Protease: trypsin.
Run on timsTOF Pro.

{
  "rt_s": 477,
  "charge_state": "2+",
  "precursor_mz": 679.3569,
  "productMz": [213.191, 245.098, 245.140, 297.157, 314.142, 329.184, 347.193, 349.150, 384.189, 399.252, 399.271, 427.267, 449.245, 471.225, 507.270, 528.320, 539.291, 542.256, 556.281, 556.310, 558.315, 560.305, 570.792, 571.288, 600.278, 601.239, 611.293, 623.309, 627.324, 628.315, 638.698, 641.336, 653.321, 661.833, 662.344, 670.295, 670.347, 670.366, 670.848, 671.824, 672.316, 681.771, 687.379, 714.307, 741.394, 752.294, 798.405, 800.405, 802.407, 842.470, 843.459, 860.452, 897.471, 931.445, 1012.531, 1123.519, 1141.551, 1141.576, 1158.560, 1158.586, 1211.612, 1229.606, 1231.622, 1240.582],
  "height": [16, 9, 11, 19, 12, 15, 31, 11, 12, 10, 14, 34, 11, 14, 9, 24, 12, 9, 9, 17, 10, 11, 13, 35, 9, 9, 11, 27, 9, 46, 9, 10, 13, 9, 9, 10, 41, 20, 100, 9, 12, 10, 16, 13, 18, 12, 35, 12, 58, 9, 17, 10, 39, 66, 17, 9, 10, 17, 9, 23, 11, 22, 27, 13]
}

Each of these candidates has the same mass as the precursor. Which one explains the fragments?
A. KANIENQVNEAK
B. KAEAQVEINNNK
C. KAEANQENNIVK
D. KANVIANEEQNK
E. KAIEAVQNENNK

KANIENQVNEAK, option A. Matched ions (b and y): 14 for A, 4 for B, 4 for C, 3 for D and 3 for E.

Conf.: secure, 99%
Fragment assignments: 297.16 [b(3)-NH3]; 329.18 [y(3)-H2O]; 347.19 [y(3)]; 399.27 [a(4)]; 427.27 [b(4)]; 449.25 [b(8)^2]; 539.29 [b(5)-NH3]; 556.31 [b(5)]; 560.31 [y(5)]; 570.79 [b(10)^2]; 571.29 [y(10)-NH3^2]; 653.32 [b(6)-NH3]; 670.35 [b(6)]; 670.85 [parent-NH3^2]; 798.41 [b(7)]; 802.41 [y(7)]; 897.47 [b(8)]; 931.45 [y(8)]; 1123.52 [b(10)-NH3]; 1141.55 [y(10)-NH3]; 1158.59 [y(10)]; 1211.61 [b(11)]; 1229.61 [y(11)]